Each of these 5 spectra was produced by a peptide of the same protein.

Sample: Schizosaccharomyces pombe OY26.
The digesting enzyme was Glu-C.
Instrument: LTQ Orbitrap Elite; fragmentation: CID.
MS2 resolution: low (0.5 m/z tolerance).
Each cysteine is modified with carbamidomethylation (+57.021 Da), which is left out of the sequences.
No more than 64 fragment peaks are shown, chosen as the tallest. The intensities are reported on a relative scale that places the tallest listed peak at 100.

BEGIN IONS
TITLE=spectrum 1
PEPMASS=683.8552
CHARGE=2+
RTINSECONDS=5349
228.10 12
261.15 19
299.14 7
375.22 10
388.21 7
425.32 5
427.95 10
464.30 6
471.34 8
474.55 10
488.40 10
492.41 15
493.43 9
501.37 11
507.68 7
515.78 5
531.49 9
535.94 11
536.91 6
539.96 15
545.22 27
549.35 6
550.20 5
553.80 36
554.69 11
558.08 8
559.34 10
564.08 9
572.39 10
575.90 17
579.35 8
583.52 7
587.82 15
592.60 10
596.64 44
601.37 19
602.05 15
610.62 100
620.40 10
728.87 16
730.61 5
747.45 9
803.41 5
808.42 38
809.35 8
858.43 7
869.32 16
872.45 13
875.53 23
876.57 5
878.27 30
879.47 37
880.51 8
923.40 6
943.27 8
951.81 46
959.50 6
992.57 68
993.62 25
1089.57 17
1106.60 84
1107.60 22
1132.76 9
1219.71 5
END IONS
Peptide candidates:
1. FSSGIKGMALNLE 0.99
Interpreted peaks:
y2	261.15
y3	375.22
a5	464.30
y4-NH3	471.34
y4	488.40
b5	492.41
b11²⁺	553.80
y5	559.34
y12-H2O²⁺ or b12-H2O²⁺	601.37
y12²⁺ or b12²⁺	610.62
b6	620.40
y7	747.45
b8	808.42
b8 iso1	809.35
y8-NH3	858.43
y8	875.53
y8 iso1	876.57
b9	879.47
b9 iso1	880.51
b10	992.57
b10 iso1	993.62
b11-NH3	1089.57
b11	1106.60
b11 iso1	1107.60
y11	1132.76

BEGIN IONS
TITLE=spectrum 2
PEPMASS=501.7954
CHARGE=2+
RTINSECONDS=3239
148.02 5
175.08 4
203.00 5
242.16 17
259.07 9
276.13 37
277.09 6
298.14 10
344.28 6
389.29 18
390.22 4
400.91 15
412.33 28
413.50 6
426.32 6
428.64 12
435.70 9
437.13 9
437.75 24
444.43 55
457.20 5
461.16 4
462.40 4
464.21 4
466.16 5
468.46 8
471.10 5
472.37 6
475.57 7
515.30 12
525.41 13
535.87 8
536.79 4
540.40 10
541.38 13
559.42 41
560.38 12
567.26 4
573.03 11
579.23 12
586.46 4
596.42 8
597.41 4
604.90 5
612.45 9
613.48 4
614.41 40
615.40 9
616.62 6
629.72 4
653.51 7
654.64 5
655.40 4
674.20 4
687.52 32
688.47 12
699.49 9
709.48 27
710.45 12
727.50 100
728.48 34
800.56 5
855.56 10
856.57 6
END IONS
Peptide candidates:
1. DSLKAVIKE 0.99
Interpreted peaks:
y1	148.02
a2	175.08
b2	203.00
y2	276.13
b3-H2O	298.14
y6²⁺	344.28
y3	389.29
y3 iso1	390.22
y7²⁺	400.91
b4-H2O	426.32
y8²⁺ or b4	444.43
b5	515.30
y5-H2O	541.38
y5	559.42
y5 iso1	560.38
b6-H2O	596.42
b6	614.41
b6 iso1	615.40
y6	687.52
y6 iso1	688.47
a7	699.49
b7-H2O	709.48
b7	727.50
b7 iso1	728.48
y7	800.56
b8	855.56
b8 iso1	856.57

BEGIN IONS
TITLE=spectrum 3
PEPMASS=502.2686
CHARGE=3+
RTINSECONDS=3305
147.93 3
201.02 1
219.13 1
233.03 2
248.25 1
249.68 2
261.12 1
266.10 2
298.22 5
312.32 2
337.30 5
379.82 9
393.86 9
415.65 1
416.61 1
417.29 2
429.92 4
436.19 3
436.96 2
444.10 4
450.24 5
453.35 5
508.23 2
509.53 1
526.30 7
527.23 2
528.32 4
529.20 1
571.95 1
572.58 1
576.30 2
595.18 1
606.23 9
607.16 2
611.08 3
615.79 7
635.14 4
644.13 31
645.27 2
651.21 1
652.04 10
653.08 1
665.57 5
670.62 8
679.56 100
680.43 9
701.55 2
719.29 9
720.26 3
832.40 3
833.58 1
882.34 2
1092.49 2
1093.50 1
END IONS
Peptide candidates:
1. HKFIPYLRSSGAE 0.99
Interpreted peaks:
y1	147.93
b6²⁺	393.86
b4	526.30
b4 iso1	527.23
b8²⁺	528.32
y6	606.23
y6 iso1	607.16
b10²⁺	615.79
b11²⁺	644.13
b12²⁺	679.56
y7	719.29
y7 iso1	720.26
y8	882.34
y10	1092.49
y10 iso1	1093.50

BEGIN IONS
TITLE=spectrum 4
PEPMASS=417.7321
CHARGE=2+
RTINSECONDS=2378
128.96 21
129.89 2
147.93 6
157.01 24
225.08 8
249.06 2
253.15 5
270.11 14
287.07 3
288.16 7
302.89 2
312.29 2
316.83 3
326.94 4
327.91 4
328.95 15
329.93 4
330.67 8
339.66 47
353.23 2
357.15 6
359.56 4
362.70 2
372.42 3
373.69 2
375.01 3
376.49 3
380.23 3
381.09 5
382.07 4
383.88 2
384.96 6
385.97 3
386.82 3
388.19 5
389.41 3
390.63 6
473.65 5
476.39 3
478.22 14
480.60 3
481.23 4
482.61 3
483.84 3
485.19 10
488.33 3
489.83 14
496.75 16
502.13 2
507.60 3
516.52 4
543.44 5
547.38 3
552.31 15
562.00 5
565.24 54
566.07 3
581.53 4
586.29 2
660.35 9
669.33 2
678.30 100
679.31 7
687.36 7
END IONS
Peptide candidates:
1. GVLSKTTE 0.99
Interpreted peaks:
a2	128.96
y1	147.93
b2	157.01
y2	249.06
b3	270.11
y6-H2O²⁺	330.67
y6²⁺	339.66
b4	357.15
y4	478.22
b5	485.19
y5	565.24
y5 iso1	566.07
b6	586.29
y6-H2O	660.35
b7-H2O	669.33
y6	678.30
y6 iso1	679.31
b7	687.36

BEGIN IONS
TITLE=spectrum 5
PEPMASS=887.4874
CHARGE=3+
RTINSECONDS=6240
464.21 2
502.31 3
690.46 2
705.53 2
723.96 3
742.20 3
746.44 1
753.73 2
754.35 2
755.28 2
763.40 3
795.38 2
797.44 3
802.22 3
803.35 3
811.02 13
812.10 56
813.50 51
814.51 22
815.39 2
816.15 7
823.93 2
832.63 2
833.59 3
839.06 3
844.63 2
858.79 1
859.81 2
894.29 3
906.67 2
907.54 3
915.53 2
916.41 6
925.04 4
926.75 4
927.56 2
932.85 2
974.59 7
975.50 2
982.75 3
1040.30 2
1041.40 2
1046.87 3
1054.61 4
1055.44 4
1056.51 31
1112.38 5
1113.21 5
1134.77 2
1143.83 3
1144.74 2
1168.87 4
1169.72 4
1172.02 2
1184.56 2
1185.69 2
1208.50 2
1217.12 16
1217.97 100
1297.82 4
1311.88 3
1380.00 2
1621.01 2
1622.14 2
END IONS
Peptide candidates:
1. QVPLIYCGVKGYLDKIPVDRVVE 0.99
Interpreted peaks:
y4	502.31
y21³⁺	812.10
y7	813.50
y7 iso1	814.51
y14²⁺	816.15
y16²⁺	894.29
y9	1054.61
y19²⁺	1112.38
y20²⁺	1168.87
y10	1169.72
y21²⁺	1217.12

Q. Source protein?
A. ATP synthase subunit alpha, mitochondrial (atp1, P24487).

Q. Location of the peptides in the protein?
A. FSSGIKGMALNLE (83-95), QVPLIYCGVKGYLDKIPVDRVVE (469-491), HKFIPYLRSSGAE (494-506), GVLSKTTE (515-522), DSLKAVIKE (523-531).

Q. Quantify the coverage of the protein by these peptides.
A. 66 of 536 residues; coverage 12%.